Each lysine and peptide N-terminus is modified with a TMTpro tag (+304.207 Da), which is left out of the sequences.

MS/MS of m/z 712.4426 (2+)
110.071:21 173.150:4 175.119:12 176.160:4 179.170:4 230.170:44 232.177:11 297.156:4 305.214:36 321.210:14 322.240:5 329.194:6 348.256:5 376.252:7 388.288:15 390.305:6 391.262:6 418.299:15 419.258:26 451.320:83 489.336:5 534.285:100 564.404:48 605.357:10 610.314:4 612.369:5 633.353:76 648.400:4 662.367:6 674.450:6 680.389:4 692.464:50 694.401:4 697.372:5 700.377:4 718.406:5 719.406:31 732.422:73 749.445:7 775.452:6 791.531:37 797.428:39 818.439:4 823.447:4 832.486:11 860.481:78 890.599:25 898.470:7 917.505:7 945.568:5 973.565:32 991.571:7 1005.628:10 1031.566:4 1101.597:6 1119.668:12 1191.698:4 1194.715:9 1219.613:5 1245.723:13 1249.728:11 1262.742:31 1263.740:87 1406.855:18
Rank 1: NDVVQLK [secure]
Elemental formula: C51[13C]14H112N12[15N]4O18
Bond coverage: 6 of 6
From protein: tRNA pseudouridine synthase Pus10 (Pus10, Q9D3U0)
Organism: Mus musculus
Measured neutral mass: 1422.871 Da
Residues the ladder does not order: none
Fragment annotation:
m/z 305.214: intact tag
m/z 391.262: a1
m/z 419.258: b1
m/z 451.320: y1
m/z 534.285: b2
m/z 564.404: y2
m/z 605.357: a3
m/z 633.353: b3
m/z 674.450: y3-H2O
m/z 692.464: y3
m/z 732.422: b4
m/z 791.531: y4
m/z 832.486: a5
m/z 860.481: b5
m/z 890.599: y5
m/z 945.568: a6
m/z 973.565: b6
m/z 1005.628: y6

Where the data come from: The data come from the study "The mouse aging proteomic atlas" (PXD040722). The analysed material came from Mus musculus. Experimental condition: strain: C57BL/6J; genotype: wild type; mixed in run: ages 6, 15, 24 and 30 months. The proteins underwent trypsin digestion. Instrument for these spectra: Orbitrap Fusion Lumos.